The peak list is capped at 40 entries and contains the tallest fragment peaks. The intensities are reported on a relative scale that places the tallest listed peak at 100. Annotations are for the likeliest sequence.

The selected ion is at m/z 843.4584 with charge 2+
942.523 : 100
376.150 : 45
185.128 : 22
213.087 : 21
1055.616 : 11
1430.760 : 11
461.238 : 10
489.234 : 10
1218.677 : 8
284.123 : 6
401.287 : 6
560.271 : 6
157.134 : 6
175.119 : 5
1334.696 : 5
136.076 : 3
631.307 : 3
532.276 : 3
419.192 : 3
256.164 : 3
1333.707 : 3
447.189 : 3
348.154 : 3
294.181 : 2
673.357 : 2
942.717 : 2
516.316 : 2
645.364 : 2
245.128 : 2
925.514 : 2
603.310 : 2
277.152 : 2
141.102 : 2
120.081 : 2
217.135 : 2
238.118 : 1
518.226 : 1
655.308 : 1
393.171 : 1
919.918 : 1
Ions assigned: Imm-Y (136.076) | a2 (157.134) | y1 (175.119) | b2 (185.128) | internal-PD (213.087) | b3 (256.164) | internal-APD (284.123) | internal-PDY (376.150) | y3 (401.287) | internal-APDY (447.189) | internal-PDYI (489.234) | y4 (516.316) | b6 (631.307) | y5 (645.364) | y8-17 (925.514) | y8 (942.523) | y9 (1055.616) | y10 (1218.677) | y11 (1333.707) | y12 (1430.760)
Rank 1: IAAPDYIPTVEDILR
Match confidence: 0.99
Elemental formula: C77H124N18O24 | Theoretical neutral mass: 1684.9036 Da | Backbone bonds with an ion: 10 of 14 | Protein: Guanine nucleotide-binding protein G(z) subunit alpha (Gnaz, O70443) | Protein positions: 163-177 | Measured neutral mass: 1684.902 Da | Stretches of unproven order: I1-A2, P8-V10

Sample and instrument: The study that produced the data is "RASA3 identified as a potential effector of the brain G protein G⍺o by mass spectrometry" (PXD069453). The specimen is from Mus musculus. Sample details: material: whole brain lysate immunoprecipitate; treatment: anti-Gαo IP, GTPγS; dose: 100 µM nucleotide; extract: gel plug in-gel tryptic digest. Peptides were produced with trypsin as the protease. These are HCD spectra acquired on Q Exactive Plus.